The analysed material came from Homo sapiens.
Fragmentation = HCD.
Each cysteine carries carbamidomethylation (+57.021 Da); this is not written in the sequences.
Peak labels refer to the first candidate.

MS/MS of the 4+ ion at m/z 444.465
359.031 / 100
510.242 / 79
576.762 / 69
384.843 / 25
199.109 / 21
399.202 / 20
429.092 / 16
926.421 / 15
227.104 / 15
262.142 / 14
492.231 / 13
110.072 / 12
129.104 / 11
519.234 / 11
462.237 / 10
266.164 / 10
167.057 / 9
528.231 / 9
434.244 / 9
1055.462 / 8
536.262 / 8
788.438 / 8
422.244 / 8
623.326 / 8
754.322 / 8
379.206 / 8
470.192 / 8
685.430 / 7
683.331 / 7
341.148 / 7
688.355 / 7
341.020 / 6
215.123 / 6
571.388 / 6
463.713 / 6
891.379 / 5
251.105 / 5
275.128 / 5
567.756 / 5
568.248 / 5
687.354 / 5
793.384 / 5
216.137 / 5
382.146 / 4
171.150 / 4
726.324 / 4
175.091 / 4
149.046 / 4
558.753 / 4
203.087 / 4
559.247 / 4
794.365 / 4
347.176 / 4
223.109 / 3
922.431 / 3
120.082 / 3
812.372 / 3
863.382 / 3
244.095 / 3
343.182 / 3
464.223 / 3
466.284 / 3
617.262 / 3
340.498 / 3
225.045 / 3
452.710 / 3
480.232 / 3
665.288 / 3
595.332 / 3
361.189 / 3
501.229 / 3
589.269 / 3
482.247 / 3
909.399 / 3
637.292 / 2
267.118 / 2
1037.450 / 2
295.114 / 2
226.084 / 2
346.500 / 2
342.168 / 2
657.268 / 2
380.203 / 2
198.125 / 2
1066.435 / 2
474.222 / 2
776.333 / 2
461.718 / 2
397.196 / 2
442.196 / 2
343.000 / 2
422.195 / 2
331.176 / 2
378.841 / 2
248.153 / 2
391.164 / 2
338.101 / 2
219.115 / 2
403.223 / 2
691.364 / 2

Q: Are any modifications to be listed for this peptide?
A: Nope.

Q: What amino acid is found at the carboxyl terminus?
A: It is aspartate (D).

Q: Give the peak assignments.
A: imm H (110.07); imm F (120.08); b2-H2O (198.13); b2-NH3 (199.11); b2 (216.14); internal-SY-CO (223.11); internal-EN-H2O (226.08); internal-PE (227.10); internal-EN (244.10); internal-SY (251.11); y2 (262.14); internal-HK (266.16); internal-YM-CO (267.12); internal-HH (275.13); internal-YM (295.11); internal-PEN (341.15); y5(2+) (342.17); b3-H2O (361.19); internal-SYM (382.15); y9(3+) (384.84); internal-NEF (391.16); y3 (399.20); internal-HHK (403.22); internal-FHH (422.20); y7(2+) (463.71); internal-PENE (470.19); a4 (482.25); b4-H2O (492.23); b4 (510.24); y4-NH3 (519.23); y8(2+) (528.23); y4 (536.26); y9-H2O(2+) (567.76); y9-NH3(2+) (568.25); y9(2+) (576.76); a5 (595.33); internal-PENEF (617.26); b5 (623.33); y5 (683.33); internal-PENEFH (754.32); y6-H2O (794.37); y6 (812.37); y7-NH3 (909.40); y7 (926.42); y8-H2O (1037.45); y8 (1055.46)

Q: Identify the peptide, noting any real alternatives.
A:
- KSYMIPENEFHHKD, 0.99

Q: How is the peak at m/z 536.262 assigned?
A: That's y4 at m/z 536.262, in other words the last 4 residues (HHKD), charge 1+.

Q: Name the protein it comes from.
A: THO complex subunit 2 (THOC2, Q8NI27), residues 1177 to 1190.

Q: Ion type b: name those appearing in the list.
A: b2, b4 and b5.

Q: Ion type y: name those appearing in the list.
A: y2, y3, y4, y5, y6, y7, y8 and y9.